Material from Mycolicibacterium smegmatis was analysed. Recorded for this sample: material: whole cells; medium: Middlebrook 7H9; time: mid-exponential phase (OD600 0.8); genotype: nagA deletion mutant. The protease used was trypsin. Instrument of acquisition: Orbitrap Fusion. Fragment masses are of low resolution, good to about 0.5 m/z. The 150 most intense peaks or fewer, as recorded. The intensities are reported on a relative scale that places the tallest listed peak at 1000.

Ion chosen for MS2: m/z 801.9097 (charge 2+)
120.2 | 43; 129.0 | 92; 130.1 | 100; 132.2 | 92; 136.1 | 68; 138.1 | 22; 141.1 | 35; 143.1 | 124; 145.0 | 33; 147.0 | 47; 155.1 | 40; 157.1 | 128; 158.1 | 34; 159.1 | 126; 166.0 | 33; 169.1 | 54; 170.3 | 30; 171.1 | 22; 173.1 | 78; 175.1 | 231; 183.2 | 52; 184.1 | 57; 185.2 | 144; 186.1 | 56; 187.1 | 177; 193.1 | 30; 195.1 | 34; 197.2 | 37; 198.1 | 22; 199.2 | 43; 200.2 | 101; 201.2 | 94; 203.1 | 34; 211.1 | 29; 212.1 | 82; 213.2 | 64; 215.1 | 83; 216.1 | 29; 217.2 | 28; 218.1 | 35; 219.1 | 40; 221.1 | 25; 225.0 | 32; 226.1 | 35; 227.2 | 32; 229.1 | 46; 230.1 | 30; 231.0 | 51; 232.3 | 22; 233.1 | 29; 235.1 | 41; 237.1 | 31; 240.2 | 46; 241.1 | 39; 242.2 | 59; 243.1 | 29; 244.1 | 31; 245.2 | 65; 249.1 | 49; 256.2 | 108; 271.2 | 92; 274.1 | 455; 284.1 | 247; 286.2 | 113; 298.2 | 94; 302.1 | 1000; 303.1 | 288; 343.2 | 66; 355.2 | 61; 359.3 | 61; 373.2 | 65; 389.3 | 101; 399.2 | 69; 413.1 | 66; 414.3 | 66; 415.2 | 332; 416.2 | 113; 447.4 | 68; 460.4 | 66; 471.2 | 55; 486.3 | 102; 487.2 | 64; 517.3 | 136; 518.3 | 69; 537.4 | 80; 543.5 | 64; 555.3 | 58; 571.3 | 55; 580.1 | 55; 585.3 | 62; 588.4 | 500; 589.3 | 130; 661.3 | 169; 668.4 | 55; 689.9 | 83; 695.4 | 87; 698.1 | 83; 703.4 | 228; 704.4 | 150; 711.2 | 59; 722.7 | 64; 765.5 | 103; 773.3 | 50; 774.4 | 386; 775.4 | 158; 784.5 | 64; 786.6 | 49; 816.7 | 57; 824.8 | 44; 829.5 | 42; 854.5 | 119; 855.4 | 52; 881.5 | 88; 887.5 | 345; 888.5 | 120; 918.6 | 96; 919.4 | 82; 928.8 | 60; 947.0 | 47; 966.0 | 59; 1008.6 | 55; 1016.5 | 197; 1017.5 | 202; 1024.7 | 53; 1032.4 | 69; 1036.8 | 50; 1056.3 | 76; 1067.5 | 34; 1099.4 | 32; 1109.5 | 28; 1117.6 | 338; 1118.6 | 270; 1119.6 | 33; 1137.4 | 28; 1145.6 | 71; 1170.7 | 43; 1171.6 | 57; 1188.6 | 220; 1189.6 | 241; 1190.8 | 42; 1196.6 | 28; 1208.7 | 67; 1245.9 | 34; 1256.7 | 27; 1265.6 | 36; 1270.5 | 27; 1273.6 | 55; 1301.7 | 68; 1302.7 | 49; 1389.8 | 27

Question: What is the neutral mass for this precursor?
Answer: 1601.805 Da, i.e. (m/z − 1.00728) × 2.

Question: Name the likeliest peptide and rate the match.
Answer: DWLATELADAGATIR (near certain)

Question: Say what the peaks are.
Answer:
302.1 b2
588.4 y6
274.1 a2
774.4 y8
887.5 y9
1117.6 y11
415.2 b3
1118.6 y11 isotope
284.1 b2-H2O
175.1 y1
703.4 y7
1188.6 y12
1016.5 y10
775.4 y8 isotope
517.3 y5
589.3 y6 isotope
157.1 y1-H2O
159.1 immonium W
888.5 y9 isotope
416.2 b3 isotope
486.3 b4
389.3 y3
271.2 y2-NH3
1301.7 y13
460.4 y4
1171.6 y12-NH3
571.3 y6-NH3
1302.7 y13 isotope
829.5 b7
1196.6 b12-H2O